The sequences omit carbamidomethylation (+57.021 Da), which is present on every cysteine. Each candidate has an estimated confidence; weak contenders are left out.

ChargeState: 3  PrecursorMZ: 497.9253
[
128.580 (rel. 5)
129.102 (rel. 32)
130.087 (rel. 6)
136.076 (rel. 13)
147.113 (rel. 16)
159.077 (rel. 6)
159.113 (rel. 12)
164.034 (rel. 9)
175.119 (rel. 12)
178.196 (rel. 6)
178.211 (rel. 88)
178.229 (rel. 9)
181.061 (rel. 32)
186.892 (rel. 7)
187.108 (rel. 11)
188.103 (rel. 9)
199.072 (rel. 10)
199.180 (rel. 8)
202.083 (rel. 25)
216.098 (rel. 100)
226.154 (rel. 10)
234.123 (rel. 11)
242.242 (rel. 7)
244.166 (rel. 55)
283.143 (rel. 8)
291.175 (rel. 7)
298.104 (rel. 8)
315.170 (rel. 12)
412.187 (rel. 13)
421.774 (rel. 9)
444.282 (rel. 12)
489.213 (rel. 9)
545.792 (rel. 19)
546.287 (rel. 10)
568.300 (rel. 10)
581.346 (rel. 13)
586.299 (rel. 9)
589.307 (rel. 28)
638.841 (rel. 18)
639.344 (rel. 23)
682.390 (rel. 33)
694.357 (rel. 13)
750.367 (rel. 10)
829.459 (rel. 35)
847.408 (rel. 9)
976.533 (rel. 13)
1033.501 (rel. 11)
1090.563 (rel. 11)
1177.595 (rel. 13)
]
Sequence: SQVSNFFTHSLPK - firm, 99%
Modified residues: none
Mass error: +1.5 ppm
Bond coverage: 10 of 12
Organism: Macaca mulatta
Order not fixed by the main ion series: S1-Q2, S10-L11
Annotation:
216.098 b2
244.166 y2
829.459 y7
682.390 y6
129.102 y1-H2O
589.307 y10^2
202.083 SN internal
639.344 y11^2 M+1
545.792 y9^2
638.841 y11^2
147.113 y1
581.346 y5
976.533 y8
694.357 y12-NH3^2
1177.595 y10
315.170 b3
159.113 VS-CO internal
444.282 y4
187.108 VS internal
1090.563 y9
199.072 b2-NH3
226.154 y2-H2O
188.103 a2
291.175 y5^2
130.087 y1-NH3

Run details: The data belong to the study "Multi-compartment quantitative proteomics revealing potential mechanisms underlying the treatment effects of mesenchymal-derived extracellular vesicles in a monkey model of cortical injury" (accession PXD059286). The biological source of the sample is Macaca mulatta. Conditions of this sample: material: depleted plasma; health: cortical injury of primary motor cortex; time: 14 days after injury (before second infusion). Proteins were cut into peptides with trypsin. Which instrument and fragmentation? Orbitrap Fusion Lumos and HCD.